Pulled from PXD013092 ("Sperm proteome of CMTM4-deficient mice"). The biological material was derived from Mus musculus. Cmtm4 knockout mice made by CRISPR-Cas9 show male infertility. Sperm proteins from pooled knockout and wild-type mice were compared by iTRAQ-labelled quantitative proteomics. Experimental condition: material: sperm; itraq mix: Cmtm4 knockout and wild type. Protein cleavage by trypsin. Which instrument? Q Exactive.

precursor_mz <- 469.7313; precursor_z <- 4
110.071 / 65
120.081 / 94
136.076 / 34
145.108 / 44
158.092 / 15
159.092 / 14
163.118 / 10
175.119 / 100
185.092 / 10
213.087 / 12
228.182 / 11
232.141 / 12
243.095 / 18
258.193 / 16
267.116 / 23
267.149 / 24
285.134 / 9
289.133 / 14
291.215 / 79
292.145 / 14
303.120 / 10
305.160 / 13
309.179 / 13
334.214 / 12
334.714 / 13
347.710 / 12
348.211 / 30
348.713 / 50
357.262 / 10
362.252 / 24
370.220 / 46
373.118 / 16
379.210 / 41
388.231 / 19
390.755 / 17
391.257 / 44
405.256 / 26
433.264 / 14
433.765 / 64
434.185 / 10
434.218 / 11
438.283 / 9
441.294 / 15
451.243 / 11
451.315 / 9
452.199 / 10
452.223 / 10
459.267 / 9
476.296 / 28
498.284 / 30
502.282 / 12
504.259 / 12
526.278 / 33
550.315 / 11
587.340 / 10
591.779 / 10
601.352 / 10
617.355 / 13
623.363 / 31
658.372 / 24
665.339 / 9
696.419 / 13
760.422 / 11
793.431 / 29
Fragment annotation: 120.08 immonium F, 291.22 y1+, 110.07 immonium H, 145.11 whole tag, 379.21 b2+, 526.28 b3+, 623.36 y4+, 498.28 a3+, 476.30 y3+, 362.25 y2+, 373.12 int PDC(cam), 232.14 b1+, 760.42 y5+, 591.78 y8++, 459.27 y3-NH3+
Top hit: (itraq4)-SFFAPDC(cam)FHFNAK(itraq4)
Match probability: 99%
Mods: an iTRAQ 4-plex tag on the N-terminus, carbamidomethylation on C7 and an iTRAQ 4-plex tag on K13
Molecular formula: C83[13C]6H122N20[15N]2O21S
Calculated monoisotopic mass: 1874.9018 Da
From protein: Phospholipase B1, membrane-associated (Plb1, Q3TTY0)
Residues: 651-663
Protein's organism: Mus musculus